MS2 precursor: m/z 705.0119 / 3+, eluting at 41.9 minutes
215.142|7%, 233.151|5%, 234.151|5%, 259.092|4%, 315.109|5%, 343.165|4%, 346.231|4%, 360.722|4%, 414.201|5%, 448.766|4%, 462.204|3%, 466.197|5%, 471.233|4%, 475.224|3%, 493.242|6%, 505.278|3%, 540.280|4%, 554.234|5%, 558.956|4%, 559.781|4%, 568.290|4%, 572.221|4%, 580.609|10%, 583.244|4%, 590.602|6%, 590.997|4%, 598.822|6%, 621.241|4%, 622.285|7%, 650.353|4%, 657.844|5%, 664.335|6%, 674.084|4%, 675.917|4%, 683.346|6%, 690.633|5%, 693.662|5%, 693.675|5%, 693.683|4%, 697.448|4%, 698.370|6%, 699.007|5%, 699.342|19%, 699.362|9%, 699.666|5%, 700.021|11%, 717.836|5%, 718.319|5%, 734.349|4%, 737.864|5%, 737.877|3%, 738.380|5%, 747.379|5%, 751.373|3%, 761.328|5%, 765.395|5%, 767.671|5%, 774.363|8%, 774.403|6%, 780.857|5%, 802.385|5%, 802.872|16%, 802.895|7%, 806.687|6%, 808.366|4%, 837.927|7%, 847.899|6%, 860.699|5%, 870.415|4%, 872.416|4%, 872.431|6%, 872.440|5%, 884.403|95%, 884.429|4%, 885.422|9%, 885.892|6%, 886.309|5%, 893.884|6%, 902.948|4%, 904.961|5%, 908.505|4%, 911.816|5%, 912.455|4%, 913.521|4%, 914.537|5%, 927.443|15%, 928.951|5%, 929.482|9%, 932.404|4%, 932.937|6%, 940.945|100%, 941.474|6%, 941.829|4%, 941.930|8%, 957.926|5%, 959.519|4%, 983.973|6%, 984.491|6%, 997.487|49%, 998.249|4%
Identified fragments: 215.142 is y2-H2O; 233.151 is y2; 346.231 is y3; 471.233 is int HLGY; 493.242 is b4; 505.278 is y9-H2O 2+; 568.290 is int PHLGY; 622.285 is b5; 664.335 is y11-NH3 2+; 699.007 is parent-H2O 3+; 699.342 is parent-NH3 3+; 737.864 is y12-NH3 2+; 774.363 is b12 2+; 802.385 is y13-NH3 2+; 802.872 is b13 2+; 884.403 is b14 2+; 913.521 is y8; 940.945 is b15 2+; 997.487 is b16 2+
Top hit: SKNYEFMWNPHLGYILT, near certain
Modifications: none
Backbone bonds with an ion: 8 of 16
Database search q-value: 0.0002
From protein: Creatine kinase B-type (Ckb, Q04447)
Residues: 266-282
Observed mass: 2112.014 Da
Order taken from the database: S1-Y4, F6-N9, P10-L12

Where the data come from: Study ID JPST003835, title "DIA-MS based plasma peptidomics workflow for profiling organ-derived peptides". organism=Mus musculus. The workflow contained no protease digestion step. MS instrument: timsTOF HT.